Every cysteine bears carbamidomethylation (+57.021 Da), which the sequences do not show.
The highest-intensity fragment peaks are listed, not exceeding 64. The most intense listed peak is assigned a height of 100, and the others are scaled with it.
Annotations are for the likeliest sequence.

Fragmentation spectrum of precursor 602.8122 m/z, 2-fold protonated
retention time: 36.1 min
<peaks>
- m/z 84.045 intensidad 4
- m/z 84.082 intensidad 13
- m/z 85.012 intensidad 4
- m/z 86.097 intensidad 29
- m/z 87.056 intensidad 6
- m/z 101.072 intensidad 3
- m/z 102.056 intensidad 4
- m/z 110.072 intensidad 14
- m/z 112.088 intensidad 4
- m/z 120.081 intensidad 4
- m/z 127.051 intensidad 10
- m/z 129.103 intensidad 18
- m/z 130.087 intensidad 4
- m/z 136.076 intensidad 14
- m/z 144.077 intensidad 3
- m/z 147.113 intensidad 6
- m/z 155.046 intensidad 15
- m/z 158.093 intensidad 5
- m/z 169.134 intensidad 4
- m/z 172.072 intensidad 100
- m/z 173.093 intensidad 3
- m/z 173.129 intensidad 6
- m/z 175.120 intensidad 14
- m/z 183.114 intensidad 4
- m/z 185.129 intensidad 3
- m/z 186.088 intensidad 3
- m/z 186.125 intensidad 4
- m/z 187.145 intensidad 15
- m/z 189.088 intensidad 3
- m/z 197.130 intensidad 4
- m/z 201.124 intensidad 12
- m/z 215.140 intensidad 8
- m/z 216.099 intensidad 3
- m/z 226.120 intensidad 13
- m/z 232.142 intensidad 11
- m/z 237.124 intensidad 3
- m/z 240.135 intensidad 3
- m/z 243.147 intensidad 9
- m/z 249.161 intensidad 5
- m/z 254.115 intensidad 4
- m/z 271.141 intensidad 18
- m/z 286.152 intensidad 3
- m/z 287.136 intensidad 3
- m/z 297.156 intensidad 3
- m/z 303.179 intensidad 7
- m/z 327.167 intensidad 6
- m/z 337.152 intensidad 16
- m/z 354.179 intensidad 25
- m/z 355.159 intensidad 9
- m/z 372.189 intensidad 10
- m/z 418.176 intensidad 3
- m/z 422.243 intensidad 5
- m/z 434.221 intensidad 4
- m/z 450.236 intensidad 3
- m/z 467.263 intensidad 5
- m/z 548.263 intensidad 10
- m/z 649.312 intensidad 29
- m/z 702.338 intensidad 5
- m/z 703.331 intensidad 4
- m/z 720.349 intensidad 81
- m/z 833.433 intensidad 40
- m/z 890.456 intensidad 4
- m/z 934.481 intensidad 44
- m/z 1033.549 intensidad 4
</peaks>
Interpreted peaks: 175.120 -> y1, 232.142 -> y2, 303.179 -> y3, 434.221 -> y4, 548.263 -> y5, 649.312 -> y6, 720.349 -> y7, 833.433 -> y8, 934.481 -> y9, 1033.549 -> y10, 172.072 -> b2, 271.141 -> b3, 372.189 -> b4, 158.093 -> y1-NH3, 286.152 -> y3-NH3, 702.338 -> y7-H2O, 155.046 -> b2-NH3, 254.115 -> b3-NH3, 354.179 -> b4-H2O, 355.159 -> b4-NH3, 467.263 -> b5-H2O, 144.077 -> a2, 243.147 -> a3, 173.093 -> internal-AT, 173.129 -> internal-VT-CO, 183.114 -> internal-VT-H2O, 185.129 -> internal-IA, 187.145 -> internal-TI-CO, 197.130 -> internal-TI-H2O, 201.124 -> internal-VT, 215.140 -> internal-TI, 216.099 -> internal-TN, 287.136 -> internal-ATN, 418.176 -> internal-ATNM, 86.097 -> imm. L/I, 87.056 -> imm. N, 112.088 -> imm. R-NH3
Candidates:
* GNVTIATNMAGR (confidence 99%)
PTMs: none
Molecular formula: C48H85N17O17S
Theoretical neutral mass: 1203.6030 Da
Intensity explained: 76%
Cleavages seen: 10 of 11
Stretches of unproven order: G1-N2

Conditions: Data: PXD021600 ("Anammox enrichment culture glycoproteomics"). Organisms in this study: Candidatus Kuenenia stuttgartensis and Candidatus Brocadia sapporoensis. Conditions of this sample: material: enrichment culture biomass. Enzymatic digestion was performed using trypsin. Instrument: Q Exactive, HCD.